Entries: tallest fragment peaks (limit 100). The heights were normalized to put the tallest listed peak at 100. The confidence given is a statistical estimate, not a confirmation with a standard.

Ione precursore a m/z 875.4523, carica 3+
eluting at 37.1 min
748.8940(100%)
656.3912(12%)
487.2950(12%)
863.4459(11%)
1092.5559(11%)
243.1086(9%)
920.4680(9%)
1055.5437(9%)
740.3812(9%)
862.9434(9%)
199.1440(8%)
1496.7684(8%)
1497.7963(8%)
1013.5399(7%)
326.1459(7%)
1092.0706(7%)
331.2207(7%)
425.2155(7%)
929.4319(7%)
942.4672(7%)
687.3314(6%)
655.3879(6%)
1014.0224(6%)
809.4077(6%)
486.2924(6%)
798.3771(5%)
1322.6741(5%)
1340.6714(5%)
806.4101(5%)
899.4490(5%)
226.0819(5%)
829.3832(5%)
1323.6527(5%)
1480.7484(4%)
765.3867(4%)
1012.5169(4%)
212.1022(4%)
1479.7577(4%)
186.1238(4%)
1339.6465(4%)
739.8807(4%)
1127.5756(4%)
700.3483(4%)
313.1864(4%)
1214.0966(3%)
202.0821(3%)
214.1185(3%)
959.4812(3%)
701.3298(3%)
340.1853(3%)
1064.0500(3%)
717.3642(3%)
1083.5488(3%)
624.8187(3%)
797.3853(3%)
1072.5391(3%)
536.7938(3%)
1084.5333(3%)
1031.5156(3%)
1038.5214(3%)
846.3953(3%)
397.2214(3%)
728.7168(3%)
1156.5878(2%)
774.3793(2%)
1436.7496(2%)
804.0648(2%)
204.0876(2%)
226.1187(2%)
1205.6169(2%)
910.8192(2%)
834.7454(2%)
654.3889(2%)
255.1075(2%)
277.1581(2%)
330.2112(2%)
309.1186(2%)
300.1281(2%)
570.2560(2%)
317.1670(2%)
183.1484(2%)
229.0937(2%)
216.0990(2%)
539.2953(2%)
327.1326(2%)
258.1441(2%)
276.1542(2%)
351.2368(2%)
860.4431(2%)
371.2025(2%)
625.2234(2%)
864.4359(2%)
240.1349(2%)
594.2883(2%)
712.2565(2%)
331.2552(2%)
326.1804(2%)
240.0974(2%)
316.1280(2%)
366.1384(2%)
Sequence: VVNQGTGKDLDPNNVIIEQEERR via the M+1 peak
Probability: 60%
Also possible: VVNQ(deam)GTGKDLDPNNVIIEQEERR - 20%
Assigned peaks, taking the likeliest candidate: {"186.1238": "int. GK", "199.1440": "b2", "212.1022": "int. PN", "214.1185": "int. VN", "216.0990": "int. GTG", "229.0937": "int. NN", "243.1086": "int. NQ", "300.1281": "int. NQG", "313.1864": "b3", "326.1459": "int. PNN", "327.1326": "int. DPN", "331.2207": "y2", "425.2155": "int. PNNV", "536.7938": "y8²⁺", "700.3483": "y5-NH3", "717.3642": "y5", "739.8807": "y12-H2O²⁺", "740.3812": "y12-NH3²⁺", "748.8940": "y12²⁺", "806.4101": "y13²⁺", "829.3832": "y6-NH3", "846.3953": "y6", "862.9434": "y14²⁺", "863.4459": "y14²⁺ iso1", "899.4490": "b9", "920.4680": "y15²⁺", "942.4672": "y7-NH3", "959.4812": "y7", "1055.5437": "y8-NH3", "1083.5488": "y19-NH3²⁺", "1092.0706": "y19²⁺", "1127.5756": "b11", "1479.7577": "y12-NH3", "1480.7484": "y12-NH3 iso1", "1496.7684": "y12"}

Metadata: The specimen is from Homo sapiens. Sample conditions: material: cells (anti-HA immunoprecipitate); genotype: HA-iRhom2 wild type; treatment: GFP control; medium: DMEM high glucose with 10% FBS; extract: anti-HA pull-down, on-bead tryptic digest. Proteins were proteolysed with trypsin. Note that the data were acquired on Q Exactive with HCD fragmentation.